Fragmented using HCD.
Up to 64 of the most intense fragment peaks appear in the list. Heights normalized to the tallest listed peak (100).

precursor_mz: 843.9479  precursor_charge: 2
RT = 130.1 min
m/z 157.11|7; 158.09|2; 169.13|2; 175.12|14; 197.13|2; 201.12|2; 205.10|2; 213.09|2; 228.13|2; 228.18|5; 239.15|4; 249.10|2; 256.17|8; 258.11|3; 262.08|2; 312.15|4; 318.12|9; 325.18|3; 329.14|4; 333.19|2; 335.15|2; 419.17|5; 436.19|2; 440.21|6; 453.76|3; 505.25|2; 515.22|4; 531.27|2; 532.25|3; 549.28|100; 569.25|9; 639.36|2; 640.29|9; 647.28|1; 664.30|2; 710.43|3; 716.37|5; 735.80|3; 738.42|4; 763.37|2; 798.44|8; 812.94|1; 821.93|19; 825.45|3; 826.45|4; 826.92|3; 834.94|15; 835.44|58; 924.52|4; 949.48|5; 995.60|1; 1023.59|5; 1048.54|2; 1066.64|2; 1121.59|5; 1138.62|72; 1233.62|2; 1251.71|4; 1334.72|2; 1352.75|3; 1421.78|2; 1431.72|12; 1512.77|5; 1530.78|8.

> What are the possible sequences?
RVPTANVSVVDLTC(cam)R
Probability: 99%

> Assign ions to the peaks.
549.28 y4, 1138.62 b11, 835.44 prec-NH3++, 834.94 prec-H2O++, 175.12 y1, 1431.72 y13, 318.12 y2-NH3, 256.17 b2, 1530.78 y14, 157.11 y1-H2O, 949.48 y8, 1023.59 b10, 419.17 y3-NH3, 1121.59 b11-NH3, 716.37 y13++, 1512.77 b14, 228.18 a2, 924.52 b9, 1251.71 b12, 239.15 b2-NH3, 738.42 b7, 453.76 b9-H2O++, 1352.75 b13, 825.45 b8, 532.25 y4-NH3, 710.43 a7, 664.30 y5, 1334.72 b13-H2O, 763.37 y6, 436.19 y3, 531.27 y4-H2O, 1233.62 y11, 197.13 VP internal, 169.13 VP-CO internal, 262.08 TC(cam) internal, 1048.54 y9, 335.15 y2, 639.36 b6, 158.09 y1-NH3, 647.28 y5-NH3, 995.60 a10

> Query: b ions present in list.
b2, b6, b7, b8, b9, b10, b11, b12, b13 and b14.

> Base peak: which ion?
m/z 549.28 is labelled y4, which refers to the last 4 residues (LTCR), charge 1+.